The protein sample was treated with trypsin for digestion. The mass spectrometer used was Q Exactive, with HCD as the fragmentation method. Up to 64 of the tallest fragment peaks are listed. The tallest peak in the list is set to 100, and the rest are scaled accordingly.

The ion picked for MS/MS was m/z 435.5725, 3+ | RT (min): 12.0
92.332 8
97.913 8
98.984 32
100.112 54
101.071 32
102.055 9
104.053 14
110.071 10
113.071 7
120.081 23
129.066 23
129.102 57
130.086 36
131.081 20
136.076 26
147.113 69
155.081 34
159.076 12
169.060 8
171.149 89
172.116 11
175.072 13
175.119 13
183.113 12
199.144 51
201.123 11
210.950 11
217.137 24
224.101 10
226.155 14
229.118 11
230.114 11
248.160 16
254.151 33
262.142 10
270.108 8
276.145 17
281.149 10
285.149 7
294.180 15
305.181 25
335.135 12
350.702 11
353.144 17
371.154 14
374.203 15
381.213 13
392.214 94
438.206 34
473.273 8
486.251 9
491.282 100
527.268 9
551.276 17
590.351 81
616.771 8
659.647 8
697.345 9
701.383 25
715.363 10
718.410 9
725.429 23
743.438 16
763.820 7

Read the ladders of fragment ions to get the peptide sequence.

The uncharged mass of the precursor at m/z 435.5725 (3+) is 1303.696 Da.

y fragments, read from the C-terminus, starting with one water and one proton (19.018):
y1 147.113: +128.095 = K
y2 248.160: +101.047 = T
y3 305.181: +57.021 = G
y4 392.214: +87.033 = S
y5 491.282: +99.068 = V
y6 590.351: +99.069 = V
y7 718.410: +128.059 = Q
From the final y ion to the whole peptide (MH+): 586.29 = a gap of unknown composition

The b ions, taken from the N-terminus, build up from a proton (1.007):
b2 199.144: +198.137 = possibly V + V
b? 486.251: +287.107 = a gap that may be T + W (this step gives no order)
b? 715.363: +229.112 = a gap that may be Q + T (this step gives no order)

Between the cleavages of b 486.251 and y 718.410, by the precursor mass: 101.05 = T

These steps get as far as [gap 198.137][gap 287.107]TQVVSGTK, leaving the gaps open.

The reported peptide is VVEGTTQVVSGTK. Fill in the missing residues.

198.137: VV, 198.137 by calculation
287.107: EGT, 287.112 by calculation
Calculated mass 1303.698 Da; observed 1303.696 Da.

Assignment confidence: high, 99%
Explained peaks: 147.11 y1; 248.16 y2; 305.18 y3; 392.21 y4; 491.28 y5; 590.35 y6; 718.41 y7; 199.14 b2; 486.25 b5; 715.36 b7; 129.10 y1-H2O; 130.09 y1-NH3; 374.20 y4-H2O; 473.27 y5-H2O; 701.38 y7-NH3; 350.70 y7-H2O 2+; 697.35 b7-H2O; 171.15 a2; 131.08 int GT-CO; 159.08 int GT; 201.12 int VE-CO; 229.12 int VE; 230.11 int TQ; 101.07 Imm-Q; 102.06 Imm-E